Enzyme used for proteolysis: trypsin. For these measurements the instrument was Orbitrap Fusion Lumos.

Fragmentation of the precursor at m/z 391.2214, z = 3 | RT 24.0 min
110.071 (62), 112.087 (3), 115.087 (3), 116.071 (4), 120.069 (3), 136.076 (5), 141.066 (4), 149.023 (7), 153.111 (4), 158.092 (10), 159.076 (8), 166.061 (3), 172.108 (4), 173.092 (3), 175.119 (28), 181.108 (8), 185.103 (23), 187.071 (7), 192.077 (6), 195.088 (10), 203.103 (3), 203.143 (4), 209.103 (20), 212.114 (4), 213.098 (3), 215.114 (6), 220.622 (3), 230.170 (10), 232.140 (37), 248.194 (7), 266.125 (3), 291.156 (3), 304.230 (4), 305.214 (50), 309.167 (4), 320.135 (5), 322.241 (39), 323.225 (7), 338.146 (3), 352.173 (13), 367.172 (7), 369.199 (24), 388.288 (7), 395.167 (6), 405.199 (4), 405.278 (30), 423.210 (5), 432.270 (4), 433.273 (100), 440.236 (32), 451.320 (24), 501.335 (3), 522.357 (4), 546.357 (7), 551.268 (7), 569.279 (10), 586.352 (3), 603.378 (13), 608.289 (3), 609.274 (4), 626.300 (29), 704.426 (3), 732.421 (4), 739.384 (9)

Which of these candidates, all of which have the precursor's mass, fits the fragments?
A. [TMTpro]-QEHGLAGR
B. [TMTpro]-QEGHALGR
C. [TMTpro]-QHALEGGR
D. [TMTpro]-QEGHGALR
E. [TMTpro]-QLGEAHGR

Chosen: E ([TMTpro]-QLGEAHGR). Matching b and y ions: 4 for A, 4 for B, 4 for C, 3 for D and 13 for E.

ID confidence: 99%
Annotation: 110.071 = Imm-H, 112.087 = Imm-R-NH3, 158.092 = y1-NH3, 159.076 = int GE-CO, 175.119 = y1, 181.108 = int AH-CO, 185.103 = y3^2+, 187.071 = int GE, 195.088 = int HG, 209.103 = int AH, 215.114 = y2-NH3, 220.622 = y4^2+, 232.140 = y2, 266.125 = int AHG, 305.214 = intact tag, 320.135 = int EAH-H2O, 338.146 = int EAH, 352.173 = y3-NH3, 369.199 = y3, 395.167 = int GEAH, 405.278 = a1, 423.210 = y4-NH3, 433.273 = b1, 440.236 = y4, 546.357 = b2, 551.268 = y5-H2O, 569.279 = y5, 586.352 = b3-NH3, 603.378 = b3, 608.289 = y6-H2O, 609.274 = y6-NH3, 626.300 = y6, 704.426 = a4, 732.421 = b4, 739.384 = y7